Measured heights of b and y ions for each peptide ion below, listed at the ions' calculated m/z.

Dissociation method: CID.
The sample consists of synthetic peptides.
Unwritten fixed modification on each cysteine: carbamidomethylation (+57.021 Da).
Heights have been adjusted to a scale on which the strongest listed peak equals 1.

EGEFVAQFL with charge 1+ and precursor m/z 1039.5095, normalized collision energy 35
316.114; 0.02 = b3
407.229; 0.04 = y3
463.182; 0.03 = b4
478.266; 0.08 = y4
562.251; 0.15 = b5
577.334; 0.07 = y5
633.288; 0.17 = b6
724.403; 0.07 = y6
761.346; 0.47 = b7
853.445; 0.02 = y7
908.415; 1.00 = b8
910.467; 0.01 = y8

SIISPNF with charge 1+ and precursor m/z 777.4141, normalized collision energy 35
280.129; 0.04 = y2
314.207; 0.04 = b3
377.182; 1.00 = y3
401.239; 0.03 = b4
464.214; 0.41 = y4
498.292; 0.02 = b5
577.298; 0.17 = y5
612.335; 0.12 = b6

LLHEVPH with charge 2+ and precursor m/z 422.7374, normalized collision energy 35
156.077; 0.05 = y1
227.175; 0.03 = b2
253.130; 0.06 = y2
309.653; 1.00 = y5^2
352.198; 0.03 = y3
364.234; 0.11 = b3
366.195; 0.13 = y6^2
481.241; 0.08 = y4
493.277; 0.03 = b4
592.345; 0.04 = b5
618.299; 0.13 = y5
689.398; 0.03 = b6

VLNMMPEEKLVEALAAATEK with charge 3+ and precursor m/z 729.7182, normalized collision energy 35
213.160; 0.01 = b2
260.142; 0.01 = y5^2
276.155; 0.03 = y2
327.203; 0.06 = b3
352.203; 0.01 = y7^2
377.203; 0.27 = y3
387.721; 0.02 = y8^2
448.240; 0.36 = y4
452.243; 0.02 = y9^2
458.243; 0.06 = b4
501.777; 0.06 = y10^2
519.277; 0.57 = y5
536.762; 0.04 = b9^2
558.319; 0.02 = y11^2
589.284; 0.29 = b5
590.314; 0.80 = y6
593.304; 0.30 = b10^2
622.366; 0.05 = y12^2
642.838; 0.26 = b11^2
686.336; 0.18 = b6
703.398; 0.40 = y7
707.359; 0.40 = b12^2
742.878; 0.60 = b13^2
751.409; 0.03 = y14^2
774.436; 0.23 = y8
799.420; 1.00 = b14^2
815.379; 0.03 = b7
834.939; 0.96 = b15^2
865.456; 0.27 = y16^2
870.457; 0.63 = b16^2
903.478; 0.42 = y9
905.976; 0.57 = b17^2
930.976; 0.08 = y17^2
944.422; 0.04 = b8
956.500; 0.22 = b18^2
987.997; 0.43 = y18^2
1002.547; 0.11 = y10
1021.021; 0.08 = b19^2
1044.539; 0.03 = y19^2
1072.517; 0.05 = b9
1185.601; 0.11 = b10
1284.669; 0.06 = b11

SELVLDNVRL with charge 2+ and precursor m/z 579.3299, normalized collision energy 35
217.082; 0.15 = b2
288.203; 0.18 = y2
330.166; 0.35 = b3
365.216; 0.02 = y6^2
387.271; 0.07 = y3
414.751; 0.02 = y7^2
429.234; 0.49 = b4
471.293; 0.26 = y8^2
501.314; 0.17 = y4
513.783; 0.82 = b9^2
535.814; 0.08 = y9^2
542.318; 0.36 = b5
616.341; 0.49 = y5
657.345; 0.11 = b6
729.425; 1.00 = y6
771.388; 0.04 = b7
828.494; 0.34 = y7
870.457; 0.09 = b8
941.578; 0.23 = y8
1026.558; 0.05 = b9

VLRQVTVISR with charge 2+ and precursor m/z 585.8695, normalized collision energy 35
175.119; 0.15 = y1
213.160; 0.07 = b2
262.151; 0.15 = y2
288.179; 0.04 = y5^2
337.713; 0.01 = y6^2
349.221; 0.03 = b6^2
369.261; 0.32 = b3
375.235; 0.16 = y3
398.756; 0.03 = b7^2
401.743; 0.03 = y7^2
455.298; 0.05 = b8^2
474.303; 0.21 = y4
479.793; 0.21 = y8^2
497.319; 0.12 = b4
498.814; 0.09 = b9^2
536.335; 0.12 = y9^2
575.351; 0.49 = y5
596.388; 0.12 = b5
674.420; 0.44 = y6
697.436; 0.15 = b6
796.504; 0.58 = b7
802.478; 1.00 = y7
909.588; 0.62 = b8
958.579; 0.01 = y8
996.620; 0.47 = b9

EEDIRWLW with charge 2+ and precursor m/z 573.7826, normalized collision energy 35
205.097; 1.00 = y1
259.092; 0.06 = b2
318.181; 0.26 = y2
374.119; 0.02 = b3
415.196; 0.06 = b6^2
444.740; 0.06 = y6^2
471.738; 0.16 = b7^2
487.203; 0.06 = b4
504.261; 0.20 = y3
509.261; 0.04 = y7^2
643.305; 0.10 = b5
660.362; 0.42 = y4
773.446; 0.06 = y5
829.384; 0.10 = b6
888.473; 0.20 = y6
942.468; 0.82 = b7

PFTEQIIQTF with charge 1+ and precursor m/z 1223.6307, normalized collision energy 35
346.176; 0.02 = b3
475.219; 0.14 = b4
603.277; 0.40 = b5
716.361; 1.00 = b6
749.419; 0.04 = y6
829.445; 0.86 = b7
878.462; 0.01 = y7
957.504; 0.69 = b8
979.509; 0.02 = y8
1058.552; 0.69 = b9

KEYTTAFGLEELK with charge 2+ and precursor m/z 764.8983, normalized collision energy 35
258.145; 0.08 = b2
260.197; 0.14 = y2
389.239; 0.09 = y3
421.208; 0.11 = b3
449.719; 0.01 = b8^2
504.274; 0.13 = y9^2
506.261; 0.02 = b9^2
518.282; 0.14 = y4
522.256; 0.11 = b4
570.782; 0.04 = b10^2
623.304; 0.11 = b5
631.366; 0.10 = y5
635.304; 0.05 = b11^2
636.330; 0.02 = y11^2
688.388; 0.65 = y6
691.846; 0.03 = b12^2
694.341; 0.24 = b6
700.851; 0.03 = y12^2
835.456; 0.76 = y7
841.409; 0.26 = b7
898.430; 0.08 = b8
906.493; 0.61 = y8
1007.541; 0.66 = y9
1011.515; 0.17 = b9
1108.589; 0.63 = y10
1140.557; 0.19 = b10
1269.600; 0.51 = b11
1271.652; 1.00 = y11
1382.684; 0.34 = b12
1400.694; 0.77 = y12

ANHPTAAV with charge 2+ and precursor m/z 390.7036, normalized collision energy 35
118.086; 0.15 = y1
186.087; 0.01 = b2
189.123; 0.14 = y2
260.160; 0.02 = y3
323.146; 0.24 = b3
332.164; 0.25 = b7^2
458.261; 0.09 = y5
521.247; 0.04 = b5
592.284; 0.23 = b6
663.321; 1.00 = b7

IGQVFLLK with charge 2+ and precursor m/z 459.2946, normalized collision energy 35
147.113; 0.17 = y1
171.113; 0.27 = b2
260.197; 0.13 = y2
260.678; 0.09 = y4^2
299.171; 0.16 = b3
310.213; 0.01 = y5^2
373.281; 0.13 = y3
374.242; 0.82 = y6^2
398.240; 0.11 = b4
402.753; 0.40 = y7^2
520.349; 0.28 = y4
545.308; 0.07 = b5
619.418; 0.34 = y5
658.392; 0.15 = b6
747.476; 1.00 = y6
771.476; 0.29 = b7
804.498; 0.50 = y7

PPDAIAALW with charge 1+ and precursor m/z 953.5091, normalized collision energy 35
310.140; 0.07 = b3
381.177; 0.10 = b4
494.261; 0.23 = b5
565.298; 0.19 = b6
636.335; 0.49 = b7
749.419; 1.00 = b8
856.456; 0.03 = y8